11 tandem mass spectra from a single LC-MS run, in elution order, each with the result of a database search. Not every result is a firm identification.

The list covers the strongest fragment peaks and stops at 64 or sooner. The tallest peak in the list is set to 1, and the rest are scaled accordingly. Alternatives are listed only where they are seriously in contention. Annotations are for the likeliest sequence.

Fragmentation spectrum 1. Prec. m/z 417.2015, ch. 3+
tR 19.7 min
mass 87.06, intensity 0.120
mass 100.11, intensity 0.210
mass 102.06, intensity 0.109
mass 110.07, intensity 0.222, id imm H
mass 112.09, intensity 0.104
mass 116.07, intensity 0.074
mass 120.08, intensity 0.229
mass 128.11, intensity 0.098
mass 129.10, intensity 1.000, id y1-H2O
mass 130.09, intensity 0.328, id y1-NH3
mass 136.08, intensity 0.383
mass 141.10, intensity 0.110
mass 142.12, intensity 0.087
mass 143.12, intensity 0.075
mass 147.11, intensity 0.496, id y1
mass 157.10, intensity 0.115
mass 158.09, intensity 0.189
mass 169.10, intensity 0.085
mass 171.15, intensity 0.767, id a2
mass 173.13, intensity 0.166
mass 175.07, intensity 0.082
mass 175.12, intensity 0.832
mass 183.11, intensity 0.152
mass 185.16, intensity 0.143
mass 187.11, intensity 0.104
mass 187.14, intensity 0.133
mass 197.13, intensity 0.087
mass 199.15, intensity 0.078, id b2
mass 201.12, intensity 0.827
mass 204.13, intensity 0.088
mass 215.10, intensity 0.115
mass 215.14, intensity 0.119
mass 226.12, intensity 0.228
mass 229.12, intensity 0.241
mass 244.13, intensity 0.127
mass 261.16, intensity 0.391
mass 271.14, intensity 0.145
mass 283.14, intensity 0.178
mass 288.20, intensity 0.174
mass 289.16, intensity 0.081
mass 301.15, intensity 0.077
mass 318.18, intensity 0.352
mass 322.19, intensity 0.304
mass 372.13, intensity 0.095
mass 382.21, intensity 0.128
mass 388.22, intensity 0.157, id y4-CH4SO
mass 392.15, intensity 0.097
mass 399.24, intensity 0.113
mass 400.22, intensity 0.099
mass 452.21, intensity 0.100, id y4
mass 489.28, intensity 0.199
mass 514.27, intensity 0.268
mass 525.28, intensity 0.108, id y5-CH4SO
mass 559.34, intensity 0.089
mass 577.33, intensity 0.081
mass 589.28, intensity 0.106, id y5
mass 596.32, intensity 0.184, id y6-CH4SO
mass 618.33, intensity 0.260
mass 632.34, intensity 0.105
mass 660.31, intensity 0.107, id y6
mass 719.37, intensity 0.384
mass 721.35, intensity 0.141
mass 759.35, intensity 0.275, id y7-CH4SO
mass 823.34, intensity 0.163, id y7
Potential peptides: {"VVDLM[+31.9898]AHM[+15.9949]ASK": "75%"}

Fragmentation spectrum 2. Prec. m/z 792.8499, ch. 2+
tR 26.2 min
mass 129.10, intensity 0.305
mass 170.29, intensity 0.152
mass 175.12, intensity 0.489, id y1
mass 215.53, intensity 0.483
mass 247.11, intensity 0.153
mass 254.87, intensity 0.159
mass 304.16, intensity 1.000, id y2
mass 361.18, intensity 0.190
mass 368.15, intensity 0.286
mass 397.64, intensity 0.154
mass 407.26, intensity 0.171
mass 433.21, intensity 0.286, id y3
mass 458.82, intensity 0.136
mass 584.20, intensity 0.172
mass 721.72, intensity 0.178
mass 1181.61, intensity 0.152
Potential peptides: {"KDDDKAWEYEER at M+1": "55%", "KGC[+57.0215]FDRAMEEWR": "15%"}

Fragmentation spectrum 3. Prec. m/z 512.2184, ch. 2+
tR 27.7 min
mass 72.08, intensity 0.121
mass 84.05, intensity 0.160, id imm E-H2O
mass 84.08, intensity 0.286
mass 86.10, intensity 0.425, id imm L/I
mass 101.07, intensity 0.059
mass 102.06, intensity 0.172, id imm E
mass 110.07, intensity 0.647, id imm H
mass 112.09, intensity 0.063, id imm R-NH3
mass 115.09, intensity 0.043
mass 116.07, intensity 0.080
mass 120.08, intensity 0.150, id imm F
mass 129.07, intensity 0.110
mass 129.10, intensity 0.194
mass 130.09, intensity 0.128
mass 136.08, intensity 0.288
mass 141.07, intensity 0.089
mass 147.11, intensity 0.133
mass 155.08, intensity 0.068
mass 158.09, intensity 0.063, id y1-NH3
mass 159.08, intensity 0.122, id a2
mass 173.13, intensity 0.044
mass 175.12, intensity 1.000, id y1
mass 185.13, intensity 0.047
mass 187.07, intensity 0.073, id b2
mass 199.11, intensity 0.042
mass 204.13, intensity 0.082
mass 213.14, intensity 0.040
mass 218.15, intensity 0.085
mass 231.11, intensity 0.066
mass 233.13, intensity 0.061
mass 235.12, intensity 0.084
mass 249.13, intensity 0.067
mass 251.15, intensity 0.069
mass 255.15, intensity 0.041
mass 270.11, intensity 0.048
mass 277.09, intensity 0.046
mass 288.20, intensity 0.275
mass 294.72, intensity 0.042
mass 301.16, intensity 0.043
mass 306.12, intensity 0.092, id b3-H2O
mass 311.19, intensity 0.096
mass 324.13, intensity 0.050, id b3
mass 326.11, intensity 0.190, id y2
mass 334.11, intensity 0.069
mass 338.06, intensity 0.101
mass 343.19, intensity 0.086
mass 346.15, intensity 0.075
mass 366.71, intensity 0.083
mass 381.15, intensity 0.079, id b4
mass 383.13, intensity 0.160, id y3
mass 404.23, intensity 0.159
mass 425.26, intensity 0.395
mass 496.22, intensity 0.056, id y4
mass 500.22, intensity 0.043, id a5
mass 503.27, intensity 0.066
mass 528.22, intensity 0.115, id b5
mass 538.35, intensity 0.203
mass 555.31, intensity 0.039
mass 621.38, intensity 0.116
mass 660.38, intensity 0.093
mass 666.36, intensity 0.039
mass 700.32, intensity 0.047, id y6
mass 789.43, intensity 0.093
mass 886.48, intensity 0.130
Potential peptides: {"GEHGFIGC[+47.9847]R": "90%"}
Mods: trioxidation on C8
Formula: C41H62N14O15S
Precursor error: -1.7 ppm
From protein: Fascin (FSCN1, Q16658)
Taxon: Homo sapiens

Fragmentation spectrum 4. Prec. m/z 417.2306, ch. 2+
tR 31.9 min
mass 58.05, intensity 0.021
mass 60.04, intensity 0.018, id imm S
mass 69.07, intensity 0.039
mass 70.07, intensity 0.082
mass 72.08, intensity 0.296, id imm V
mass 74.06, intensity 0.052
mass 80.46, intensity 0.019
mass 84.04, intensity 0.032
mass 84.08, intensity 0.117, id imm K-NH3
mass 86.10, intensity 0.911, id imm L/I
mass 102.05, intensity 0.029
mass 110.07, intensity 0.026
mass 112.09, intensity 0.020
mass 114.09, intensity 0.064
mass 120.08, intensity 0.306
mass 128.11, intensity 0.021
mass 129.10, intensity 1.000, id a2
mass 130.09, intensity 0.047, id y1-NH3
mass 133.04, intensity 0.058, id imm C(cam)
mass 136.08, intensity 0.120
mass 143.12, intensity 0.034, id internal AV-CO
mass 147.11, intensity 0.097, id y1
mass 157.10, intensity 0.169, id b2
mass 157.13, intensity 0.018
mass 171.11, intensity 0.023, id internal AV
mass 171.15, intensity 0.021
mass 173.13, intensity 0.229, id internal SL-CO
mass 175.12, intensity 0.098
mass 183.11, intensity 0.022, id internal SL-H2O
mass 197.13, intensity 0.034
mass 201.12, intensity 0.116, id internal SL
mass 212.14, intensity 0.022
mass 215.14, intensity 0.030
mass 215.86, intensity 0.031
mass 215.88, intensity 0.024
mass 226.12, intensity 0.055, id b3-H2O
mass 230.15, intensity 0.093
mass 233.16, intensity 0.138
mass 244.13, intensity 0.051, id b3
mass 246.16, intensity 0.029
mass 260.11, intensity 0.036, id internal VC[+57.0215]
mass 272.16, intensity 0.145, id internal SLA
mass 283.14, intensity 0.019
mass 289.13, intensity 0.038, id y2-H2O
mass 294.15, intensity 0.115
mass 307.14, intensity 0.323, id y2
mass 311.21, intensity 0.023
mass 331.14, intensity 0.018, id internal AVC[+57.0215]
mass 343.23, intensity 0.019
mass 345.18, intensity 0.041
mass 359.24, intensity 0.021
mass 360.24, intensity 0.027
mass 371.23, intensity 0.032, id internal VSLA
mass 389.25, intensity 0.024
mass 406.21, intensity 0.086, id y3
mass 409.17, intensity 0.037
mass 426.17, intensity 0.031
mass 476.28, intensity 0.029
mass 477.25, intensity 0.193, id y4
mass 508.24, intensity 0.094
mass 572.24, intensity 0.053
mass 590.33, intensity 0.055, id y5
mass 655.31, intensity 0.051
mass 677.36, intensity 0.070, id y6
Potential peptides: {"GVSLAVC[+57.0215]K": "99%"}
Mods: carbamidomethylation on C7
Formula: C35H64N10O11S
Precursor error: -1.2 ppm
Peptide ends: one end was not made by the enzyme

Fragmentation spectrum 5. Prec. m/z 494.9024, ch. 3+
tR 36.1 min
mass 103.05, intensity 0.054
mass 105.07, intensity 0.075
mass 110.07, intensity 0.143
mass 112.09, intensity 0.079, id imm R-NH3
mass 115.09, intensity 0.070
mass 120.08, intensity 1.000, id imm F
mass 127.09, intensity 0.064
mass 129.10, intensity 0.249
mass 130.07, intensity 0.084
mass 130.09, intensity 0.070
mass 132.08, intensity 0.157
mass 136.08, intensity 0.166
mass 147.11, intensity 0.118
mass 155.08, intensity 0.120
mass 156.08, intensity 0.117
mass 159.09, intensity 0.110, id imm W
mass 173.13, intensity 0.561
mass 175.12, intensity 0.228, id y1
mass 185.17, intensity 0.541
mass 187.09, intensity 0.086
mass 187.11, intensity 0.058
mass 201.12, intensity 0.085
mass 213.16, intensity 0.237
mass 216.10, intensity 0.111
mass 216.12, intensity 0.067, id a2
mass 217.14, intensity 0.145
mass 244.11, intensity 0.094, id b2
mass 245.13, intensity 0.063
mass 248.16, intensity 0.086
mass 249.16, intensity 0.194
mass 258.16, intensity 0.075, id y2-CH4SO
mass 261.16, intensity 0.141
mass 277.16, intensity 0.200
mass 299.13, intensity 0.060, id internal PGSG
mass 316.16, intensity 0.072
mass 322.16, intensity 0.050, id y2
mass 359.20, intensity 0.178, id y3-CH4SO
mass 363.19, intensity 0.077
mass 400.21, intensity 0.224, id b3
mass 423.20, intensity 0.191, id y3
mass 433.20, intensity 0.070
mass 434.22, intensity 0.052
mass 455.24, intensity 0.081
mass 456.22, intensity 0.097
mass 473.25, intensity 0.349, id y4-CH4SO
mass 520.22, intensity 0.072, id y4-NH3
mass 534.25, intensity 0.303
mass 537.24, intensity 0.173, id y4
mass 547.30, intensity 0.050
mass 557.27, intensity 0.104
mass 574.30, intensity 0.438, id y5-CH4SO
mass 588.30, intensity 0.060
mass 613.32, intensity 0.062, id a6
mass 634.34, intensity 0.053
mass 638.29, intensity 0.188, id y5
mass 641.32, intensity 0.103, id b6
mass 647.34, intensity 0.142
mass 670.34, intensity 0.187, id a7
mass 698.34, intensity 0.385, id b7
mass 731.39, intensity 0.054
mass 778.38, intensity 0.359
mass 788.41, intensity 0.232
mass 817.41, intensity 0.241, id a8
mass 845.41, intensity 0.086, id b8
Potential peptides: {"GWRPGSGFTNTM[+15.9949]R": "99%"}
Mods: oxidation on M12
Formula: C63H95N21O19S
Precursor error: +1.3 ppm
From protein: Pyruvate kinase PKM (PKM, P14618)
Taxon: Homo sapiens
Peptide ends: one end was not made by the enzyme

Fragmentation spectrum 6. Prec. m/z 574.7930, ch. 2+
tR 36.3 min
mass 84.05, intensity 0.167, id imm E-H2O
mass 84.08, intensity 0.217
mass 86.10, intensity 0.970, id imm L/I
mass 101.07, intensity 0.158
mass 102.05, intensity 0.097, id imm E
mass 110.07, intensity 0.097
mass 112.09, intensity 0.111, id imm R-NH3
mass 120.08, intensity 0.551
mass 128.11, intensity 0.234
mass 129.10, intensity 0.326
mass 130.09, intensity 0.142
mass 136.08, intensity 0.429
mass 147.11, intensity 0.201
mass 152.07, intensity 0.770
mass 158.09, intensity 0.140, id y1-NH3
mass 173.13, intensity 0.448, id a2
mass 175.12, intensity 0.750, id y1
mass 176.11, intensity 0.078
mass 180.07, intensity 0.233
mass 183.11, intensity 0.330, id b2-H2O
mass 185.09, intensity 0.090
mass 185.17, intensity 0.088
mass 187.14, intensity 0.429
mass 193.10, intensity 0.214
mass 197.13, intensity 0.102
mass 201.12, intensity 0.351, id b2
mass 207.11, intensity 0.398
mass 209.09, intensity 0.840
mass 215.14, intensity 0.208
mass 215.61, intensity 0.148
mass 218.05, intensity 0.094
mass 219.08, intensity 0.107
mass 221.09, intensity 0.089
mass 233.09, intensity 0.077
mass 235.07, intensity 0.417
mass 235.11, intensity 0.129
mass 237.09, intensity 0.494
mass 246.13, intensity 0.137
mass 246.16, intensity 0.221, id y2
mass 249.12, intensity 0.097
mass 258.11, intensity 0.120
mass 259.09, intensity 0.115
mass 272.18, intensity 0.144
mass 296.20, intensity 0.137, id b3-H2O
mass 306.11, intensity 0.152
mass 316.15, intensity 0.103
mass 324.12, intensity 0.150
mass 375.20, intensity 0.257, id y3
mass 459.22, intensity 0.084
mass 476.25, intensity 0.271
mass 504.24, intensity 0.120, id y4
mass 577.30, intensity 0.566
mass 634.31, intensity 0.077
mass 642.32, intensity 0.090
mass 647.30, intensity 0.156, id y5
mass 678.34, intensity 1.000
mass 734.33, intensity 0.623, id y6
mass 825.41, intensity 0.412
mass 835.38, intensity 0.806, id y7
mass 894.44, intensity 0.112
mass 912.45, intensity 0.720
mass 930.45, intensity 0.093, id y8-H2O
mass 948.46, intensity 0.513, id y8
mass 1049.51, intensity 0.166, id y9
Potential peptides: {"VTLTSE[+14.0157]EEAR": "85%"}
Mods: methylation on E6
Formula: C47H81N13O20
Precursor error: -0.6 ppm
From protein: L-lactate dehydrogenase A chain (LDHA, P00338)
Taxon: Homo sapiens

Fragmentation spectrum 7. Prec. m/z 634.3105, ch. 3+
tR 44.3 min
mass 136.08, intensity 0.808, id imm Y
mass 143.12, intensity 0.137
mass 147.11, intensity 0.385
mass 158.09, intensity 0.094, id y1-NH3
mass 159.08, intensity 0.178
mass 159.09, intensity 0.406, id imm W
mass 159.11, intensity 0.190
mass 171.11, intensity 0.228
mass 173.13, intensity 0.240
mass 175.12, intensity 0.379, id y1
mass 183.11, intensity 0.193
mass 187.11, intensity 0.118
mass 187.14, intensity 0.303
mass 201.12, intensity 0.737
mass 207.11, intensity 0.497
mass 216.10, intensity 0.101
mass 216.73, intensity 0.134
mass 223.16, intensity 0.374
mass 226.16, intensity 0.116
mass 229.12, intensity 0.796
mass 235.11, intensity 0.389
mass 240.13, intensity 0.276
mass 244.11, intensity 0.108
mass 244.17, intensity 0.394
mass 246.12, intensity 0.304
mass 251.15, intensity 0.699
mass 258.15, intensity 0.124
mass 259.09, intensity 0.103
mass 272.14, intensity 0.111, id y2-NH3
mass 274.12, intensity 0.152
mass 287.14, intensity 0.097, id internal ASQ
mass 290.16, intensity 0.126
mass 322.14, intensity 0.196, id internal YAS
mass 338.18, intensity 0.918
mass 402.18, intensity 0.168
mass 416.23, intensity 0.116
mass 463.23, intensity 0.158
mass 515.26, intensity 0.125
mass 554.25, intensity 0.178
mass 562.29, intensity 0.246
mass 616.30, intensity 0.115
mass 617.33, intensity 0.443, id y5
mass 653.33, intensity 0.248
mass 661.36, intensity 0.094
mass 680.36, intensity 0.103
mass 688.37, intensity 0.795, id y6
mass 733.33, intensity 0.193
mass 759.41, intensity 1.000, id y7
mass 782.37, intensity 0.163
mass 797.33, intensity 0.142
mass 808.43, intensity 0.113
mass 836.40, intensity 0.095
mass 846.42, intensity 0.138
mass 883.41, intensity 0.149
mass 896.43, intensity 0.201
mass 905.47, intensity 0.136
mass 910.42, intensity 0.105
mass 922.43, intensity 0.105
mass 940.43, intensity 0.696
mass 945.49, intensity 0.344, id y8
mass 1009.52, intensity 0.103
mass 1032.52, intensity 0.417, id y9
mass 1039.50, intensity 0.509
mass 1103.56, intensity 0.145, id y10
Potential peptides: {"KDNM[+15.9949]KYASWAASQINR at M+2": "70%", "KDN[+0.9840]M[+15.9949]KYASWAASQINR at M+1": "20%"}
From protein: ER membrane protein complex subunit 2 (EMC2, Q15006)
Taxon: Homo sapiens

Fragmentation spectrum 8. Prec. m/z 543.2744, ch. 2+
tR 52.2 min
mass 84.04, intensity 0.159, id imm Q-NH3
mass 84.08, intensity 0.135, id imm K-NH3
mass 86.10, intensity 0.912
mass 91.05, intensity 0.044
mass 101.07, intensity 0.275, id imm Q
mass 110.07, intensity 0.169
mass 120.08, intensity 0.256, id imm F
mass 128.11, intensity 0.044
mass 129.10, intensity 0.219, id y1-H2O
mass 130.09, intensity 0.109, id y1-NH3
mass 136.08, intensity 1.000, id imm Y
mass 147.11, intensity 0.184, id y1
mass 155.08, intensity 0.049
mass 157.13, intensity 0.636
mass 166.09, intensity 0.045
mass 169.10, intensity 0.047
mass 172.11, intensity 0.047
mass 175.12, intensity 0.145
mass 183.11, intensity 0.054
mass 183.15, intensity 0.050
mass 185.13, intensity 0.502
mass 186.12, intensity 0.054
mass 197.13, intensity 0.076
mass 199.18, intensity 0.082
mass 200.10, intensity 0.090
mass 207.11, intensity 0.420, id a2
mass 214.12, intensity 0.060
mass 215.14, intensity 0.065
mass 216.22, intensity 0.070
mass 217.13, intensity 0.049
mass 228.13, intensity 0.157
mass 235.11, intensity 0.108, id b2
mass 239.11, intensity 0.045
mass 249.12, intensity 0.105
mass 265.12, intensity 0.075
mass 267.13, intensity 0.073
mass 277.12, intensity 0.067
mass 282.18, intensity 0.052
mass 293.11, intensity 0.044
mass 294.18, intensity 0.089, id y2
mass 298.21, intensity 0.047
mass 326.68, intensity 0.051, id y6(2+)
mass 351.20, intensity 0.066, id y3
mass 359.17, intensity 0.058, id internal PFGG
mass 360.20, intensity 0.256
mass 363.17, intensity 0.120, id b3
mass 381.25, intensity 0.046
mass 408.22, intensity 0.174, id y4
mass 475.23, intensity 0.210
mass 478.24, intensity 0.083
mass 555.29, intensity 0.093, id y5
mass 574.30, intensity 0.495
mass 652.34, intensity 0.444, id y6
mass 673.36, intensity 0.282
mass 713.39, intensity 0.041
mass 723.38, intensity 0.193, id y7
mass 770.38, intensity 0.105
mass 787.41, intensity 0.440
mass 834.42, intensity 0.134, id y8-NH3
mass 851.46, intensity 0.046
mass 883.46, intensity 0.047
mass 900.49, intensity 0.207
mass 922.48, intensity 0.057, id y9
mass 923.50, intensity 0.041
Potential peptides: {"YAQAPFGGFK": "99%"}
Mods: none
Formula: C53H72N12O13
Precursor error: +0.1 ppm
From protein: Retinaldehyde dehydrogenase 3 (ALDH1A3, P47895)
Taxon: Homo sapiens
Peptide ends: one end was not made by the enzyme

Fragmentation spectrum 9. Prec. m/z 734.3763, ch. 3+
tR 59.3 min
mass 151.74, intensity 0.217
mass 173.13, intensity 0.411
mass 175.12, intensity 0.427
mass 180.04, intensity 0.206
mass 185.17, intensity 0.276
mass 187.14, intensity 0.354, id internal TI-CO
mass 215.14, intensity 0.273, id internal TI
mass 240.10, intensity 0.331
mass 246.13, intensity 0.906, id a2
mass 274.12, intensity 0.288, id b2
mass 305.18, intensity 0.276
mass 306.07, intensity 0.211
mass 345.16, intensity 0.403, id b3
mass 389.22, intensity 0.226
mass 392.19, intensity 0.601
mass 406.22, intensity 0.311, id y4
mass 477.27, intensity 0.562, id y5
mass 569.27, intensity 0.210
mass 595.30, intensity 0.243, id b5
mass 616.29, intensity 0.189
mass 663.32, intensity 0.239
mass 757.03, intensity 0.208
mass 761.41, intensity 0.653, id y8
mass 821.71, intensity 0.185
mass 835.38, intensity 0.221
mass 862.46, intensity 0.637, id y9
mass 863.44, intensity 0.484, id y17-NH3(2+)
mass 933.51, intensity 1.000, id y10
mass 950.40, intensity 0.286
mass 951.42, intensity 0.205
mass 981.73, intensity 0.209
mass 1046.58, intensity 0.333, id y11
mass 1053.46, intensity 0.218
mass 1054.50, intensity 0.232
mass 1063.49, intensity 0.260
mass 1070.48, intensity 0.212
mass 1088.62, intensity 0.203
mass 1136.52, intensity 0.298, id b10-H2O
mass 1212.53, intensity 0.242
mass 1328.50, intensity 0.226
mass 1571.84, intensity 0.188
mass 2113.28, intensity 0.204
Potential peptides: {"C[+57.0215]LAIHPDM[+15.9949]VTIATGQVAGTTK at M+1": "90%"}
Mods: carbamidomethylation on C1 and oxidation on M8
Formula: C93H158N26O31S2
From protein: Echinoderm microtubule-associated protein-like 2 (EML2, O95834)
Taxon: Homo sapiens

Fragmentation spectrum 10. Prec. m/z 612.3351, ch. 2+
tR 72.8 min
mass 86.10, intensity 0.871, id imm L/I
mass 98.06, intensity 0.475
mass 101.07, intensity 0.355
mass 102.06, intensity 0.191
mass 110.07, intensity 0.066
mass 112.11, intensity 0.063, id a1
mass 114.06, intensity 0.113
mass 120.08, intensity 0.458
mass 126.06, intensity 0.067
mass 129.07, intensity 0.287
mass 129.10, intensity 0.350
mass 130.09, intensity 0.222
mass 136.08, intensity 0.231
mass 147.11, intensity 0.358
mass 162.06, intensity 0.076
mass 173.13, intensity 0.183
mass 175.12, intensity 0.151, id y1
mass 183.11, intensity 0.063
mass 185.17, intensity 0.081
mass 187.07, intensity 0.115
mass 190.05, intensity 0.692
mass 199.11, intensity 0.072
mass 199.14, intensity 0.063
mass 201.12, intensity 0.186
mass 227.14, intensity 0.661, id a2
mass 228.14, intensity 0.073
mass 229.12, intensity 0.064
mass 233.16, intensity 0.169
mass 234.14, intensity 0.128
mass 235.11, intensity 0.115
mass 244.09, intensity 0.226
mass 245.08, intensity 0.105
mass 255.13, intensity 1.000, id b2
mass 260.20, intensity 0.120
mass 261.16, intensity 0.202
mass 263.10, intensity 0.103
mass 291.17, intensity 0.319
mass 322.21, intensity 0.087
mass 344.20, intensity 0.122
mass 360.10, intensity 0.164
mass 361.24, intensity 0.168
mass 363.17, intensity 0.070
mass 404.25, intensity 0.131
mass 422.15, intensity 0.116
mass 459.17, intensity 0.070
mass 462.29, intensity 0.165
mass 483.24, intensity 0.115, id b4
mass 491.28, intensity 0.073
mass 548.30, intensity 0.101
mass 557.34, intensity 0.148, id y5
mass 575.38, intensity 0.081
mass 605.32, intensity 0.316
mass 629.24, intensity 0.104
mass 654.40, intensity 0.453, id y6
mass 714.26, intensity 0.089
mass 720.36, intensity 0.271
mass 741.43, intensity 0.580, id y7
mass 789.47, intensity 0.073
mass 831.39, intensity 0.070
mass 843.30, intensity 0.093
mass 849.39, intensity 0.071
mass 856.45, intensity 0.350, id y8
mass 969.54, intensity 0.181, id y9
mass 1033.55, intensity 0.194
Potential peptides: {"[+26.0157]-LDIDSPPITAR": "85%"}
Mods: an acetaldehyde adduct on the N-terminus
Precursor error: -0.1 ppm
From protein: Pyruvate kinase PKM (PKM, P14618)
Taxon: Homo sapiens

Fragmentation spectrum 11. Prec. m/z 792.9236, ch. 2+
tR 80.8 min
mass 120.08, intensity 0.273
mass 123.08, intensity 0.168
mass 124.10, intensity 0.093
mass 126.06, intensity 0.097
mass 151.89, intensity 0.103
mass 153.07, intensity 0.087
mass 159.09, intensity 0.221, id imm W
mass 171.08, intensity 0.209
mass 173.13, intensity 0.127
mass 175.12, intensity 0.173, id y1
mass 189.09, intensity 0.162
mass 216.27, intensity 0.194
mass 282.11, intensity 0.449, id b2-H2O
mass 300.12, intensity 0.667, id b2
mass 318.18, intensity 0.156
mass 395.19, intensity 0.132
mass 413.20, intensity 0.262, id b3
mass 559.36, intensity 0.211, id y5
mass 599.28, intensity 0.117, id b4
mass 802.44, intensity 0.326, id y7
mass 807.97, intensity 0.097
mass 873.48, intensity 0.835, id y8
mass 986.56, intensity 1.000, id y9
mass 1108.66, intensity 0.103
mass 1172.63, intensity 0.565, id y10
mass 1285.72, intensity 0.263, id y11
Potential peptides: {"[+42.0106]-EQLWLANEGLITR": "75%"}

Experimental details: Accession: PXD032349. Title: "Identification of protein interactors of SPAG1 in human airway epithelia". Source species: Homo sapiens. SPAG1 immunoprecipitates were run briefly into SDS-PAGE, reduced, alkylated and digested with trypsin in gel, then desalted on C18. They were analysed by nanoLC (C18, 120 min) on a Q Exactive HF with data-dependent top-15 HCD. The protease here was trypsin. Spectra were recorded on Q Exactive HF using HCD fragmentation.